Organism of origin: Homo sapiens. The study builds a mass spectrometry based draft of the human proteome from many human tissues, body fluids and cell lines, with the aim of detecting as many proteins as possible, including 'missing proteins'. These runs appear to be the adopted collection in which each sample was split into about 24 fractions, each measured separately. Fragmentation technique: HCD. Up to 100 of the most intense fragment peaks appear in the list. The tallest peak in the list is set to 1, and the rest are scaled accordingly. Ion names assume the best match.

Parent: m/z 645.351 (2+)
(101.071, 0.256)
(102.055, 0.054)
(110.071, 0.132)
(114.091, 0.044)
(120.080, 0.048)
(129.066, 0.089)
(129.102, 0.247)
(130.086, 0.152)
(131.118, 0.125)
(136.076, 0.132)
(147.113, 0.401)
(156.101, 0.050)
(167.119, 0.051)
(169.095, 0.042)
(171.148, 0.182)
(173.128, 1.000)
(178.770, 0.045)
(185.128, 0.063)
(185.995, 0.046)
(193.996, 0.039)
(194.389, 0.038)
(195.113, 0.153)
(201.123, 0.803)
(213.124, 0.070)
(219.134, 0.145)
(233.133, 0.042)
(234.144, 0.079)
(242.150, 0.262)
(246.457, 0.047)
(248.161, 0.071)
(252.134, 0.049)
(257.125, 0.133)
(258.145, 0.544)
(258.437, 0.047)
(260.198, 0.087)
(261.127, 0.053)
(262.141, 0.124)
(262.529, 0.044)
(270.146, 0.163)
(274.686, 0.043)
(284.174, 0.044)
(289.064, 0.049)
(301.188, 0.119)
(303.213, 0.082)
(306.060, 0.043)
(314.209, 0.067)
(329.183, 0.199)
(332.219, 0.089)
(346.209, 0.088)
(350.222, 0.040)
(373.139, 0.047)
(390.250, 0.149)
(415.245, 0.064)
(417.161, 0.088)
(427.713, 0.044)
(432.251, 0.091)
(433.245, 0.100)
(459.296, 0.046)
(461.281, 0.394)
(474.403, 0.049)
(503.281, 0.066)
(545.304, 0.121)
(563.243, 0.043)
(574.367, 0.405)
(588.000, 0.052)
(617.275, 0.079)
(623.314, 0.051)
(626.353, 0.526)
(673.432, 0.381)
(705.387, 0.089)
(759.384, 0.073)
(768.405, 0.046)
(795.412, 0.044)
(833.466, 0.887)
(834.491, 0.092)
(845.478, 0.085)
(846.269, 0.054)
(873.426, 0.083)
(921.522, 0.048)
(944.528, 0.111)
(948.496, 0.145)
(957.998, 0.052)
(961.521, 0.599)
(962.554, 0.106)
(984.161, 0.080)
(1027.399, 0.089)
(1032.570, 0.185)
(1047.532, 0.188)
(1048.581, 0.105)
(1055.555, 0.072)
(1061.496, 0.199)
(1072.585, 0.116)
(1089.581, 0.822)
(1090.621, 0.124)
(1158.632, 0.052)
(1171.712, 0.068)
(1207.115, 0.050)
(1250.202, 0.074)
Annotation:
- 147.113: y1 +K
- 303.213: y2 +R
- 390.250: y3 +S
- 461.281: y4 +A
- 574.367: y5 +I
- 673.432: y6 +V
- 833.466: y7 +C[+57.0215]
- 961.521: y8 +Q
- 1032.570: y9 +A
- 1089.581: y10 +G
- 545.304: y10++
- 201.123: b2 +SL
- 258.145: b3 +G
- 329.183: b4 +A
- 617.275: b6 +QC[+57.0215]
- 129.102: y1-H2O
- 130.086: y1-NH3
- 173.128: a2
- 301.188: a4
- 129.066: int GA
- 185.128: int IA
- 242.150: int LGA
- 257.125: int GAQ
- 101.071: Imm-Q
Top hit: SLGAQC[+57.0215]VIASRK (confidence 99%)
PTMs: carbamidomethylation on C6; Elemental formula: C53H96N18O17S; Theoretical neutral mass: 1288.6922 Da; Explained intensity: 58%; Cleavages seen: 10 of 11; Neutral mass: 1288.687 Da; Order taken from the database: S1-L2